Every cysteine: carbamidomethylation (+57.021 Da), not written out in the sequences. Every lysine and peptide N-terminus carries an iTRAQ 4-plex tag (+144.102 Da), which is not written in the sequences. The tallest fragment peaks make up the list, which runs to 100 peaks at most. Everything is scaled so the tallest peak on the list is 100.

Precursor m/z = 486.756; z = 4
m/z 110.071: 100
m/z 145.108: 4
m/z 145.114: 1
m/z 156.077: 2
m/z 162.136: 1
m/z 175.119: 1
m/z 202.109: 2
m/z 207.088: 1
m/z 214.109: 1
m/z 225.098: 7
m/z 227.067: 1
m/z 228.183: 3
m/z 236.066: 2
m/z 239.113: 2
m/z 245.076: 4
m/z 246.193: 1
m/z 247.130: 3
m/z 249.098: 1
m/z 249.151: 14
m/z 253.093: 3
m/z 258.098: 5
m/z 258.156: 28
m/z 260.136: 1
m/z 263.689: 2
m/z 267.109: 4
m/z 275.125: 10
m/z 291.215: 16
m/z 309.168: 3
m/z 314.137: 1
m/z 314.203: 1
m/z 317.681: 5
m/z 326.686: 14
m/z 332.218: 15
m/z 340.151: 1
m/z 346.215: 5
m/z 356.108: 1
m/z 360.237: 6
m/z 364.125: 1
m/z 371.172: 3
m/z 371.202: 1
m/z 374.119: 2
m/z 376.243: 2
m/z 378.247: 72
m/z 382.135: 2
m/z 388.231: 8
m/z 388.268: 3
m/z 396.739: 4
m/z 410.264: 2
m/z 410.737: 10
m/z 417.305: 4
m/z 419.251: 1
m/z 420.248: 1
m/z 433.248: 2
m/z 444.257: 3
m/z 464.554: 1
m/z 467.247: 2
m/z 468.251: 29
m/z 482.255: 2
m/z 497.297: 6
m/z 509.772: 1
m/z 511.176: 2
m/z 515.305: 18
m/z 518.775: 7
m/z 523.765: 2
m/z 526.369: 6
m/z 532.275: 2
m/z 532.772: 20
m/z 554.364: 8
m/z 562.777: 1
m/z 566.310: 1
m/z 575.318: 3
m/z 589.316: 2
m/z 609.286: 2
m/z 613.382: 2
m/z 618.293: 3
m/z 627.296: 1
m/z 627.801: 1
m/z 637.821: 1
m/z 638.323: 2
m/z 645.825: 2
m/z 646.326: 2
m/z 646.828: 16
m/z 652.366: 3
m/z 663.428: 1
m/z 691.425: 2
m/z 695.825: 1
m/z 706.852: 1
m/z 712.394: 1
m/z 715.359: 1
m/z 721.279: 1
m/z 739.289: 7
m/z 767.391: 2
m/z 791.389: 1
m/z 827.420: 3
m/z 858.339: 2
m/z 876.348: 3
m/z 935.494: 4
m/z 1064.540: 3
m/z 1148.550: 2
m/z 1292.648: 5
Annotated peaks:
y1 +K: 291.215
y2 +S: 378.247
y3 +H: 515.305
y3²⁺: 258.156
y4 +H: 652.366
y4²⁺: 326.686
y5 +D: 767.391
y8²⁺ +DEI: 562.777
y9²⁺ +E: 627.296
y10²⁺ +H: 695.825
b1 +K: 417.305
b2 +H: 554.364
b3 +H: 691.425
b3²⁺: 346.215
b4²⁺ +E: 410.737
b5 +D: 935.494
b5²⁺: 468.251
b6 +E: 1064.540
b6²⁺: 532.772
b7²⁺ +I: 589.316
b8 +D: 1292.648
b8²⁺: 646.828
b9²⁺ +H: 715.359
y2-H2O: 360.237
y3-H2O: 497.297
y3-H2O²⁺: 249.151
y4-H2O²⁺: 317.681
y9-H2O²⁺: 618.293
b6-H2O²⁺: 523.765
b8-H2O²⁺: 637.821
a2: 526.369
a3: 663.428
parent-H2O⁴⁺: 482.255
internal HS-H2O: 207.088
internal HS: 225.098
internal ED-H2O: 227.067
internal HE-CO: 239.113
internal ED: 245.076
internal HH-CO: 247.130
internal HE-H2O: 249.098
internal DH: 253.093
internal HE: 267.109
internal HH: 275.125
internal EDE-H2O: 356.108
internal HED-H2O: 364.125
internal EDE: 374.119
internal HED: 382.135
internal HEDE: 511.176
immonium H: 110.071
whole tag: 145.108
y9²⁺ isotope: 627.801
b8-H2O²⁺ isotope: 638.323
Match: KHHEDEIDHHSK
Posterior probability: 99%
Share of listed intensity explained: 79% | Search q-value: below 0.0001 | Taxon: Mus musculus | Stretches of unproven order: none

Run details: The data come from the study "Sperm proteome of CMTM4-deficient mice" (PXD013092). Sampled organism(s): Mus musculus. Recorded for this sample: material: sperm; itraq mix: Cmtm4 knockout and wild type. Digest: trypsin. For these measurements the instrument was Q Exactive.